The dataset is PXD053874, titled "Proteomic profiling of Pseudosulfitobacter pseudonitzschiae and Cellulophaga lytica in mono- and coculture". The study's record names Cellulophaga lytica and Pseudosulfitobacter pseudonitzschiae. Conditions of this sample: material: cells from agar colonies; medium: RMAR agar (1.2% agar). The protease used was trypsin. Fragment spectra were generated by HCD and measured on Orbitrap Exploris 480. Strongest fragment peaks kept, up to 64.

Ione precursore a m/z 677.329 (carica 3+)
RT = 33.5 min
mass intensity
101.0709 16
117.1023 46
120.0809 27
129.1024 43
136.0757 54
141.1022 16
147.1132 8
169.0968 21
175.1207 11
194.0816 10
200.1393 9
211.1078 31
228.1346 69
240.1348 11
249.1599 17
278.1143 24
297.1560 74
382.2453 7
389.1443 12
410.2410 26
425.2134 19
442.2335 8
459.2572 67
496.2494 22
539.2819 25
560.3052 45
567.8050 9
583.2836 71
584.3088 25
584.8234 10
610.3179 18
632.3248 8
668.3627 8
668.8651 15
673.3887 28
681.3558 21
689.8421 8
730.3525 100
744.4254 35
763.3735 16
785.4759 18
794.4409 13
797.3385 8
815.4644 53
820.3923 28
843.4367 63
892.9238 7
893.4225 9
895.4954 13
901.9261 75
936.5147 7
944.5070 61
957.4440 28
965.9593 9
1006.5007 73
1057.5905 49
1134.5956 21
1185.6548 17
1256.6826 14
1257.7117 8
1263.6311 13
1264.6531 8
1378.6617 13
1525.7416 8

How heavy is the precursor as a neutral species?
It comes to 2028.965 Da, via (m/z − 1.00728) × 3.

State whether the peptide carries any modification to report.
No reportable modification.

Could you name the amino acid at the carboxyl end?
R, arginine.

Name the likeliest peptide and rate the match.
VQYNFDEKYLFSASYR
Confidence in the match: 99%

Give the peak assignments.
101.0709: imm Q
120.0809: imm F
136.0757: imm Y
175.1207: y1
200.1393: a2
211.1078: b2-NH3
228.1346: b2
278.1143: int(YN)
425.2134: y3
496.2494: y4
567.8050: y9 2+
583.2836: y5
632.3248: y10 2+
689.8421: y11 2+
730.3525: y6
763.3735: y12 2+
820.3923: y13 2+
843.4367: y7
892.9238: y14-H2O 2+
893.4225: y14-NH3 2+
901.9261: y14 2+
957.4440: y15-NH3 2+
965.9593: y15 2+
1006.5007: y8
1134.5956: y9
1263.6311: y10
1378.6617: y11
1525.7416: y12

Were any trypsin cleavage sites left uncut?
1 in total, after K8.

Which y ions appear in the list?
y1, y3, y4, y5, y6, y7, y8, y9, y10, y11, y12, y13, y14 and y15.

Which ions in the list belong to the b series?
b2.